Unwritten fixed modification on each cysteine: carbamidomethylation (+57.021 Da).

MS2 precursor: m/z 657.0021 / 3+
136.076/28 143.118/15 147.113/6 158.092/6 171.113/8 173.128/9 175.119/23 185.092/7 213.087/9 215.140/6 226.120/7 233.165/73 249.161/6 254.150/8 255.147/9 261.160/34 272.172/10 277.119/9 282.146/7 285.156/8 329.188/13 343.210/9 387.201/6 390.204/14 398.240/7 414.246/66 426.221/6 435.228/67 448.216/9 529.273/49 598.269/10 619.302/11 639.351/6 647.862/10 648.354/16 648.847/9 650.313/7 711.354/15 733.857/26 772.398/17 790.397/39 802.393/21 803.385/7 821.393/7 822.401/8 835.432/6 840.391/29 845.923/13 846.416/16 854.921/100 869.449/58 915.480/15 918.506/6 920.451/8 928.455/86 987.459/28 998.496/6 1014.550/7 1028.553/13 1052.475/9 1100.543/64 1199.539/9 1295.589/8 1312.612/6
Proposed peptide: not identified
Precursor neutral mass: 1967.984 Da

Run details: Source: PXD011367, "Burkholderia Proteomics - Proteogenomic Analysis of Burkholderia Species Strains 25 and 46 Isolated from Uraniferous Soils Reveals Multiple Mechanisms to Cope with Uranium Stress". Sample origin: Burkholderia sp. H5.7(2011). Experimental condition: strain: SRS-46; genome: SAMN08567954; material: cells; treatment: uranyl nitrate; dose: 1000 µM uranium; time: 1 day; medium: 4 M medium with 0.04% yeast extract. Peptides were generated by digestion with trypsin. Acquisition was done on Q Exactive.